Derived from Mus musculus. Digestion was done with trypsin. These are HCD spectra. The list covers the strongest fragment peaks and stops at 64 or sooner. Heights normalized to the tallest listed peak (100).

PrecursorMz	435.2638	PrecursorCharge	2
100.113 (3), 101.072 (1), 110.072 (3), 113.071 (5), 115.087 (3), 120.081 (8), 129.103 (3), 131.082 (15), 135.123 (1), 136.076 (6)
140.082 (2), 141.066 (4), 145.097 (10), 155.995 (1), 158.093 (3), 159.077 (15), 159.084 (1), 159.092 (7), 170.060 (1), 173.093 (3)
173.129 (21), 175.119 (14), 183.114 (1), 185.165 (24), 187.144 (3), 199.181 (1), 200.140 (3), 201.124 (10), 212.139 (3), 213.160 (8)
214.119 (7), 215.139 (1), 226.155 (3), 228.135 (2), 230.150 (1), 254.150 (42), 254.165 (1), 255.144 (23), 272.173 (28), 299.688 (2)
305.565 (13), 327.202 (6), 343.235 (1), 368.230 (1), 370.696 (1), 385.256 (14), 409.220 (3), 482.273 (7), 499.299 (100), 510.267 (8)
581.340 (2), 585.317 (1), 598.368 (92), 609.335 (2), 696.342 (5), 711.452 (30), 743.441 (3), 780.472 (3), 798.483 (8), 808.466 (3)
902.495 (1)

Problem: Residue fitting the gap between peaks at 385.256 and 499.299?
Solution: The match is asparagine (N): gap 114.043, residue mass 114.043.

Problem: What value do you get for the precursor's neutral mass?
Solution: First m/z − 1.00728, then × 2: 868.513 Da.

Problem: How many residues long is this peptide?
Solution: Peptide length = 8 residues.

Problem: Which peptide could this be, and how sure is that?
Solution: ASLVNIPR
Estimated confidence: 99%

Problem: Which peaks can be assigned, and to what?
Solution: 499.299 y4; 254.150 b3-H2O; 711.452 y6; 272.173 y2; 185.165 internal LV-CO; 255.144 y2-NH3; 173.129 internal SL-CO; 159.077 b2; 131.082 a2; 385.256 y3; 175.119 y1; 201.124 internal SL; 213.160 internal LV; 798.483 y7; 482.273 y4-NH3; 214.119 internal VN; 327.202 internal LVN; 141.066 b2-H2O; 200.140 internal NI-CO; 158.093 y1-NH3; 780.472 y7-H2O; 299.688 y5 2+; 228.135 internal NI; 368.230 y3-NH3; 183.114 internal SL-H2O

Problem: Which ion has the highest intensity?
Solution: The peak at m/z 499.299 is assigned to y4, which represents the last 4 residues (NIPR), charge 1+.

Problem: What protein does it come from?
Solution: Secreted frizzled-related protein 3 (Frzb, P97401), residues 225 to 232.

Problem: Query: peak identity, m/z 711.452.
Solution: m/z 711.452 is y6: the last 6 residues (LVNIPR), charge 1+.